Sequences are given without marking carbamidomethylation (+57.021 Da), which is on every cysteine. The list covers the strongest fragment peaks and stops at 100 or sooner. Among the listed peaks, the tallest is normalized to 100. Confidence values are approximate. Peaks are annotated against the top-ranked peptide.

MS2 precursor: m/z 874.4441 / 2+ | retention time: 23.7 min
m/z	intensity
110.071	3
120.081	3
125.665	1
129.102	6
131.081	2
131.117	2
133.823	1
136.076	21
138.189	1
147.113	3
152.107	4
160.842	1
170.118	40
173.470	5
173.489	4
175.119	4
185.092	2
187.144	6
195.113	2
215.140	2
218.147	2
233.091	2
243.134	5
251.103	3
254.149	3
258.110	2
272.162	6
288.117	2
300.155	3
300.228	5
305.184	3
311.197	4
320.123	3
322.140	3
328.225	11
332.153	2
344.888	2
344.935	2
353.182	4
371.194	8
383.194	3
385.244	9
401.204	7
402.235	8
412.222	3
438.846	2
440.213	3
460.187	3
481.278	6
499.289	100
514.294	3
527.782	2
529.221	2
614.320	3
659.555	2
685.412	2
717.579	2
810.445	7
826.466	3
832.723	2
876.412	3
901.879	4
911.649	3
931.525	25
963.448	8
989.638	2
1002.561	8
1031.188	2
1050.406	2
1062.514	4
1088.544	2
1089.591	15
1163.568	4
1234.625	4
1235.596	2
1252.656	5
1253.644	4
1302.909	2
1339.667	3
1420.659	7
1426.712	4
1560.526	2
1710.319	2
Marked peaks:
- y1+ +K, 147.113
- y2+ +A, 218.147
- y3+ +S, 305.184
- y4+ +P, 402.235
- y5+ +P, 499.289
- y6+ +D, 614.320
- y8+ +FD, 876.412
- y9+ +S, 963.448
- y10+ +V, 1062.514
- y11+ +T, 1163.568
- y14+ +GEA, 1420.659
- b2+ +LK(hib), 328.225
- b3+ +G, 385.244
- b4+ +E, 514.294
- y1-H2O+, 129.102
- y5-H2O+, 481.278
- b2-NH3+, 311.197
- a2+, 300.228
- internal ATV-H2O, 254.149
- internal GEA, 258.110
- internal ATV, 272.162
- internal PPSA, 353.182
- internal K(hib)GE-H2O, 383.194
- internal K(hib)GE, 401.204
- imm(F), 120.081
First choice: LK(hib)GEATVSFDDPPSAK
Confidence in the match: probable
Other candidates: -
Molecular formula: C77H122N18O28 | Monoisotopic mass: 1746.8676 Da | Backbone bonds with an ion: 13 of 15 | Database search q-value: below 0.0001 | Precursor neutral mass: 1746.874 Da

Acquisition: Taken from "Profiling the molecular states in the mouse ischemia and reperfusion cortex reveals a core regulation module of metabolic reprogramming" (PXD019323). The sample comes from Mus musculus. The peptides result from digestion with trypsin. Instrument: Q Exactive Plus, HCD.